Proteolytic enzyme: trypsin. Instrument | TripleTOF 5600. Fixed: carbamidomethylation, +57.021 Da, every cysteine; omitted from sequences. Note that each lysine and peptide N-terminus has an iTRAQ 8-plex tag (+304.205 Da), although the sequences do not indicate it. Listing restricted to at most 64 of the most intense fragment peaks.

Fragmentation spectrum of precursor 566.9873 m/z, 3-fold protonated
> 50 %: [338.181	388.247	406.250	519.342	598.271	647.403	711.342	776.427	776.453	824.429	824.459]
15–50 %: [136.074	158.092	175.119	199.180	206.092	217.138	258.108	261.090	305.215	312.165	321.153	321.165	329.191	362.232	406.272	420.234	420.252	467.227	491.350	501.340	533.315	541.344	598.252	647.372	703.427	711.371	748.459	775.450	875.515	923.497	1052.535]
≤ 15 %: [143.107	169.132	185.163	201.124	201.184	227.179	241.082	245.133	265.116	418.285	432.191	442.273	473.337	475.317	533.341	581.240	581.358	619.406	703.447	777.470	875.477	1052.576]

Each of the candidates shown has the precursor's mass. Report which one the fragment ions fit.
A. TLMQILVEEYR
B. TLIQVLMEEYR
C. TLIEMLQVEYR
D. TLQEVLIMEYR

D (TLQEVLIMEYR). The b and y ions that match come to 4 for A, 4 for B, 4 for C and 12 for D.

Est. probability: 99%
What each peak is: 338.18 [y2+]; 711.34 [y5+]; 647.40 [b3+]; 776.45 [b4+]; 824.43 [y6+]; 519.34 [b2+]; 598.27 [y4+]; 175.12 [y1+]; 136.07 [imm(Y)]; 467.23 [y3+]; 158.09 [y1-NH3+]; 321.15 [y2-NH3+]; 501.34 [b2-H2O+]; 923.50 [y7+]; 875.52 [b5+]; 217.14 [int. IM-CO]; 1052.54 [y8+]; 305.22 [cleaved tag]; 261.09 [int. ME]; 491.35 [a2+]; 258.11 [int. QE]; 245.13 [int. IM]; 619.41 [a3+]; 581.24 [y4-NH3+]